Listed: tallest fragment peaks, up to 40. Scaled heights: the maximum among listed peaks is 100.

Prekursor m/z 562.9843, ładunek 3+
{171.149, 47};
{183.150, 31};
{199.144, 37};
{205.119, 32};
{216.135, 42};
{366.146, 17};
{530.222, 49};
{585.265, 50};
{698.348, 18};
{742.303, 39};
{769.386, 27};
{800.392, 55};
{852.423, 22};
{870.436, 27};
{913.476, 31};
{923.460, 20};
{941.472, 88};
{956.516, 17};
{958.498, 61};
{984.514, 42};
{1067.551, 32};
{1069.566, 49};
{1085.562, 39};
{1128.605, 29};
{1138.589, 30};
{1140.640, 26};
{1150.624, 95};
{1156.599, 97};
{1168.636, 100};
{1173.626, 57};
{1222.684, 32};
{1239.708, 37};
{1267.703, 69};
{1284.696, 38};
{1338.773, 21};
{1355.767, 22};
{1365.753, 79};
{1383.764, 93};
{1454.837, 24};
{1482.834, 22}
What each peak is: 205.119 [y2+ +VS], 216.135 [b2+ +SK], 800.392 [b7+], 913.476 [b8+ +L], 984.514 [b9+ +A], 1085.562 [b10+ +T], 1156.599 [b11+ +A], 1284.696 [b12+ +K], 1383.764 [b13+ +V], 1482.834 [b14+ +V], 1067.551 [b10-H2O+], 1138.589 [b11-H2O+], 1365.753 [b13-H2O+], 956.516 [a9+], 1128.605 [a11+], 1355.767 [a13+], 1454.837 [a14+]
Match: SKSERPDLATAKVVVS 0.99
Precursor error: -0.1 ppm; Matched intensity: 42%; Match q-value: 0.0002; Termini: one end was not made by the enzyme; Residues the ladder does not order: S1-K2, S3-D7, V15-S16

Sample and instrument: Biological source: Caenorhabditis elegans. Sample conditions: strain: syp-4::ha(ie29); gfp::cosa-1(meIs8); genotype: HA-tagged SYP-4, GFP-tagged COSA-1; material: meiotic nuclei from germline; time: young adult (48 hours after L1); medium: peptone-enriched nematode growth medium with E. coli OP50; treatment: bait: anti-HA antibody (SYP-4::HA); extract: anti-HA immunoprecipitation, in-gel digestion. The protease here was chymotrypsin.